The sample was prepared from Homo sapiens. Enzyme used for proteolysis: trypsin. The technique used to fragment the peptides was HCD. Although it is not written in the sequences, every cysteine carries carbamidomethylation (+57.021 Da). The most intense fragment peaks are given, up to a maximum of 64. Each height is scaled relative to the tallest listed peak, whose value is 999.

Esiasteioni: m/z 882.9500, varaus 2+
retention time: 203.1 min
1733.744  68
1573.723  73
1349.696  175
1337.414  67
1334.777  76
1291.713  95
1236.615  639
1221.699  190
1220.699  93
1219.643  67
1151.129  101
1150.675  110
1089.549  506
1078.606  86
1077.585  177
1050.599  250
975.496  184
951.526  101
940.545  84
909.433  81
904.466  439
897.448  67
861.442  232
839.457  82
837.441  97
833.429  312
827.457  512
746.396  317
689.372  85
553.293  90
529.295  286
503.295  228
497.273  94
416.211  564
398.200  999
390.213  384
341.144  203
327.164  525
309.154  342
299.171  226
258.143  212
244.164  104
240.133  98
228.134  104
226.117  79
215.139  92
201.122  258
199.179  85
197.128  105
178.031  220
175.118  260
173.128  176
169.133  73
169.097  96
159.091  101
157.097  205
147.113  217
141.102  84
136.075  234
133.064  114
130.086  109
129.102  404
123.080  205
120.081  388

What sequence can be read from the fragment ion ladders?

The neutral mass is 1763.885 Da for the 2+ precursor at m/z 882.9500.

y ions, from the C-terminus, starting at water plus a proton (19.018):
y1 147.113: +128.095 = K
y3 390.213: +243.100 = a gap that could be D + Q, or E + N, or G + W
y4 503.295: +113.082 = L/I
y5 689.372: +186.077 = W
y6 746.396: +57.024 = G
y7 833.429: +87.033 = S
y8 904.466: +71.037 = A
y9 975.496: +71.030 = A
y10 1089.549: +114.053 = N
y11 1236.615: +147.066 = F
y12 1349.696: +113.081 = L/I
From the last y ion up to MH+: 415.20 = a gap of unknown composition

In the b series, reading runs from the N-terminus and begins at a proton (1.007):
b(n) 157.097: +156.090 = a gap that could be R, or G + V
b(n) 258.143: +101.046 = T
b(n) 416.211: +158.068 = a gap that could be A + S, or G + T
b(n) 529.295: +113.084 = L/I
b(n) 861.442: +332.147 = a gap of unknown composition

Sequence with mass gaps: (156.090 Da)T(158.068 Da)LFNAASGWL(243.100 Da)K. L is written for L/I.

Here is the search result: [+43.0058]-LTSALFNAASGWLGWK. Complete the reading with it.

156.090: [+43.0058]-L, 156.090 by calculation
158.068: SA, 158.069 by calculation
243.100: GW, 243.101 by calculation
Calculated mass 1763.900 Da; observed 1763.885 Da.

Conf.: high, 99%
Fragment ions: 398.200 [b4-18], 1236.615 [y11], 416.211 [b4], 327.164 [b3-18], 1089.549 [y10], 904.466 [y8], 129.102 [a1], 120.081 [immonium F], 390.213 [y3], 746.396 [y6], 833.429 [y7], 529.295 [b5], 861.442 [b8], 503.295 [y4], 147.113 [y1], 258.143 [b2], 157.097 [b1], 975.496 [y9], 1349.696 [y12], 130.086 [y1-17], 159.091 [immonium W], 240.133 [b2-18], 689.372 [y5]